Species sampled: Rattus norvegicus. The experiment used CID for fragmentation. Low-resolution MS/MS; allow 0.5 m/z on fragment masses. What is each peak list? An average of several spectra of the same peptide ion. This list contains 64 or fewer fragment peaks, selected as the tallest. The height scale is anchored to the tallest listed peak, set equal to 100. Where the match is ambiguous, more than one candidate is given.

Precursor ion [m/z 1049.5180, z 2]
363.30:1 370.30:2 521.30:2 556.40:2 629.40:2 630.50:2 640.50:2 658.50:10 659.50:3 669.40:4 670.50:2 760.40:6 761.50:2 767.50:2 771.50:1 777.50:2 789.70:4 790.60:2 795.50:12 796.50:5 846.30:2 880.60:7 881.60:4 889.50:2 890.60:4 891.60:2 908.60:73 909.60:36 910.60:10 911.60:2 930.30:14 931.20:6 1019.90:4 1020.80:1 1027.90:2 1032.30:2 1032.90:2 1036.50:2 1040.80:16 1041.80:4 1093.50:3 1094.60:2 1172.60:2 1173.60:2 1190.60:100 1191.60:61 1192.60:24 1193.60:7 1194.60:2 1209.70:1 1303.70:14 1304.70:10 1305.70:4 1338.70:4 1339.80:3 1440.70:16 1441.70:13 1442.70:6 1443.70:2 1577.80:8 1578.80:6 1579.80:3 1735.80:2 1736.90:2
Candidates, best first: {"E[Glu->pyro-Glu]KPAIHHIPGFEMHETSR": 0.99}
Modifications: cyclisation to pyroglutamate on E1
Elemental formula: C93H140N28O26S
Intensity explained: 81%
Peak assignments: y3 at 363.30, y5 at 629.40, y6 at 760.40, y7 at 889.50, y8 at 1036.50, y9 at 1093.50, y10 at 1190.60, y11 at 1303.70, y12 at 1440.70, y13 at 1577.80, y13^2+ at 789.70, y16^2+ at 930.30, b6 at 658.50, b7 at 795.50, b8 at 908.60, b11 at 1209.70, b12 at 1338.70, b15 at 1735.80, y10-18 at 1172.60, b7-18 at 777.50, b8-18 at 890.60, a6 at 630.50, a8 at 880.60, prec-18^2+ at 1040.80, b6 isotope at 659.50, y6 isotope at 761.50, b7 isotope at 796.50, b8 isotope at 909.60, y9 isotope at 1094.60, y10 isotope at 1191.60, y11 isotope at 1304.70, b12 isotope at 1339.80, y12 isotope at 1441.70, y13 isotope at 1578.80, b15 isotope at 1736.90